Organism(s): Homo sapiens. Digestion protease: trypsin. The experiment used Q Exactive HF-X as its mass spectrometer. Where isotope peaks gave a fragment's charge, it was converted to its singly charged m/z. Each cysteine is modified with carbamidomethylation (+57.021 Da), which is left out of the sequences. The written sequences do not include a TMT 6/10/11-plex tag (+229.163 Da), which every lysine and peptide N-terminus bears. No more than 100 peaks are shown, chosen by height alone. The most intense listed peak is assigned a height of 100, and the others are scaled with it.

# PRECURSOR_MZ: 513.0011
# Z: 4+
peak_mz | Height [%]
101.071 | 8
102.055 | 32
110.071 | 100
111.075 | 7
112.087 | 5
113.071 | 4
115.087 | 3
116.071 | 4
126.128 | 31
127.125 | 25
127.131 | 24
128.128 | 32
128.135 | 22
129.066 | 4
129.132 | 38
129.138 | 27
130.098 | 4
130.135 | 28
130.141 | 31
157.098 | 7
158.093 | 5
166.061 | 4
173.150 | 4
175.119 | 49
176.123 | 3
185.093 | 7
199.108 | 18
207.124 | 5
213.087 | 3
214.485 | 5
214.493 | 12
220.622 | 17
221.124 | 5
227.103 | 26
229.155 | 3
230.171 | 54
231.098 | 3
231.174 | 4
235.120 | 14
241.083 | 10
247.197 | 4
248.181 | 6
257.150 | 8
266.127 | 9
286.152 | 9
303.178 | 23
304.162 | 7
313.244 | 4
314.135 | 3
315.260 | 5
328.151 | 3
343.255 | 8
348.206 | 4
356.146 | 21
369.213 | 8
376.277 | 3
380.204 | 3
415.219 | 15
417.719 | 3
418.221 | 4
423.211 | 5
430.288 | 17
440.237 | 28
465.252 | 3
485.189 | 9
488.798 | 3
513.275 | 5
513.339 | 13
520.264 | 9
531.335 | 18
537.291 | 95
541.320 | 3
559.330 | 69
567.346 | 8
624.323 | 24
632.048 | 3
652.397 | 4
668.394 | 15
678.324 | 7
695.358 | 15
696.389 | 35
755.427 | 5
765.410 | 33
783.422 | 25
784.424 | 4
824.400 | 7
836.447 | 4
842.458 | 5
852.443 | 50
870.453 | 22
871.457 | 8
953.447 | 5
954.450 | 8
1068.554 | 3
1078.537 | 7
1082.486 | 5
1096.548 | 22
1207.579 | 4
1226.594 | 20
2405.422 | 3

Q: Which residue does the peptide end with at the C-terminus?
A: That is arginine (R).

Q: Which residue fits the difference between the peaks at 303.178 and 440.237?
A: Subtraction gives 137.059, which matches the residue mass of histidine (H) (137.059).

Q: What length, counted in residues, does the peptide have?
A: Residue count: 16.

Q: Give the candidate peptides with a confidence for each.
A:
1) LSEHSSPEEEASPHQR: very high

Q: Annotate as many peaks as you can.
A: 101.071 Q immonium, 102.055 E immonium, 110.071 H immonium, 111.075 H immonium iso1, 112.087 R-NH3 immonium, 126.128 reporter, 127.125 reporter, 127.131 reporter, 128.128 reporter, 128.135 reporter, 129.132 reporter, 129.138 reporter, 130.135 reporter, 130.141 reporter, 157.098 internal-SP-CO, 158.093 y1-NH3, 175.119 y1, 176.123 y1 iso1, 185.093 internal-SP, 199.108 internal-PE-CO, 207.124 internal-PH-CO, 220.622 y3^2, 221.124 y3^2 iso1, 227.103 internal-PE, 230.171 cleaved tag, 231.174 cleaved tag iso1, 235.120 internal-PH, 266.127 internal-HQ, 286.152 y2-NH3, 303.178 y2, 314.135 internal-SPE, 315.260 a1, 343.255 b1, 356.146 internal-PEE, 423.211 y3-NH3, 430.288 b2, 440.237 y3, 485.189 internal-PEEE, 520.264 y4-NH3, 531.335 a3, 537.291 y4, 541.320 b3-H2O, 559.330 b3, 624.323 y5, 668.394 a4, 695.358 y6, 696.389 b4, 755.427 a5, 765.410 b5-H2O, 783.422 b5, 784.424 b5 iso1, 824.400 y7, 842.458 a6, 852.443 b6-H2O, 870.453 b6, 871.457 b6 iso1, 953.447 y8, 1068.554 a8, 1078.537 b8-H2O, 1082.486 y9, 1096.548 b8, 1207.579 b9-H2O

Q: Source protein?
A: Protein phosphatase 1 regulatory subunit 1B (PPP1R1B, Q9UD71), residues 41 to 56.